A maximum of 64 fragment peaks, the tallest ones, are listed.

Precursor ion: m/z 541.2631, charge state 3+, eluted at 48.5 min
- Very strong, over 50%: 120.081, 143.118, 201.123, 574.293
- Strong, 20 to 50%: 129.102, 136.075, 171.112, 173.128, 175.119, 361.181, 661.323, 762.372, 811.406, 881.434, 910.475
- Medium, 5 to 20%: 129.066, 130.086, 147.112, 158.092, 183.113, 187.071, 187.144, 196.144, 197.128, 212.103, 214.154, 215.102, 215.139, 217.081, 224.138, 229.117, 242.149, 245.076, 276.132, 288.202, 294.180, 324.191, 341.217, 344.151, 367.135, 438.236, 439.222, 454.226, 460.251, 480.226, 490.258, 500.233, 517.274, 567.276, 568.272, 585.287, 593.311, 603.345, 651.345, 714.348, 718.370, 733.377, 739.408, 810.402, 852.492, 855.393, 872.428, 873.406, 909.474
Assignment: QLVDEFQTSGGVGER
Estimated probability: 99%
Also possible: none in contention
Modifications: none | Monoisotopic mass: 1620.7744 Da | Error: -4.2 ppm | Share of listed intensity explained: 46% | Bond coverage: 10 of 14 | Residues the ladder does not order: Q1-L2, D4-E5, F6-Q7, G13-E14
Labelled peaks:
120.08 → imm F
158.09 → y1-NH3
175.12 → y1
187.07 → internal GE
214.15 → a2
215.10 → internal VD
217.08 → internal DE-CO
224.14 → b2-H2O
242.15 → b2
245.08 → internal DE
276.13 → internal FQ
324.19 → b3-NH3
341.22 → b3
344.15 → y3-NH3
361.18 → y3
438.24 → b4-H2O
439.22 → b4-NH3
460.25 → y4
517.27 → y5
567.28 → b5-H2O
574.29 → y6
585.29 → b5
661.32 → y7
714.35 → b6-H2O
762.37 → y8
872.43 → y9-H2O
873.41 → y9-NH3

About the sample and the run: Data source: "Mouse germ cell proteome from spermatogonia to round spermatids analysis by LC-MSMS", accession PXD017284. The sample analysed here came from Mus musculus. Sample conditions: material: male germ cells; time: round spermatids; fraction: fraction 1. Enzyme: trypsin. Fragmentation: HCD; instrument: Q Exactive HF.